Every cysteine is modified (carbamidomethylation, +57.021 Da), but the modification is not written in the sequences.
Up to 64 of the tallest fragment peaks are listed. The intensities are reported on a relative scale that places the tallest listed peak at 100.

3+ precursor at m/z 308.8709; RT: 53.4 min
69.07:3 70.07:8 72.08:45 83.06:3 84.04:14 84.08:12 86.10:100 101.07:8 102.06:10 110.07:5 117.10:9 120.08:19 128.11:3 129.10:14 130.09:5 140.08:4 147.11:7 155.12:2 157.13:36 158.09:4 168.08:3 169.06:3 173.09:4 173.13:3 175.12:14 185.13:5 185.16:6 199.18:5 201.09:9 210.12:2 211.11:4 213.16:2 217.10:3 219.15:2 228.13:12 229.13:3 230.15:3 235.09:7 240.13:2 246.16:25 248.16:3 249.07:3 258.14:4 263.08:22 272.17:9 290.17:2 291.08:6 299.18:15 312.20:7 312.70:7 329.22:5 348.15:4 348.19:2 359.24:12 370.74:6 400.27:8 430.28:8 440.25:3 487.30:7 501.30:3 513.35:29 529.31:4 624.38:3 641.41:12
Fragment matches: 70.07 immonium P | 72.08 immonium V | 84.04 immonium Q-NH3 | 84.08 immonium K-NH3 | 86.10 immonium L/I | 101.07 immonium Q | 157.13 a2 | 158.09 y1-NH3 | 175.12 y1 | 185.13 b2 | 185.16 int. IV-CO | 213.16 int. IV | 228.13 int. VQ | 272.17 y2 | 312.70 y5-NH3++ | 370.74 y6++ | 400.27 y3 | 513.35 y4 | 624.38 y5-NH3 | 641.41 y5
Best hit: AIVQLKPR
Estimated probability: 0.99
Modified residues: none; Molecular formula: C42H77N13O10; Mass error: -0.8 ppm; Matched intensity: 56%; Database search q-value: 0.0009; Protein match: Plectin (Plec, Q9QXS1); Residues: 935-942; Species: Mus musculus; Neutral mass: 923.591 Da; Residues the ladder does not order: A1-I2

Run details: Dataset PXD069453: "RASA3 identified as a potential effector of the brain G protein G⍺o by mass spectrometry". The sample was obtained from Mus musculus. Experimental condition: material: whole brain lysate immunoprecipitate; treatment: anti-Gαo IP, GDP; dose: 100 µM nucleotide; extract: gel plug in-gel tryptic digest. Digested with trypsin. The experiment used Q Exactive Plus as its mass spectrometer.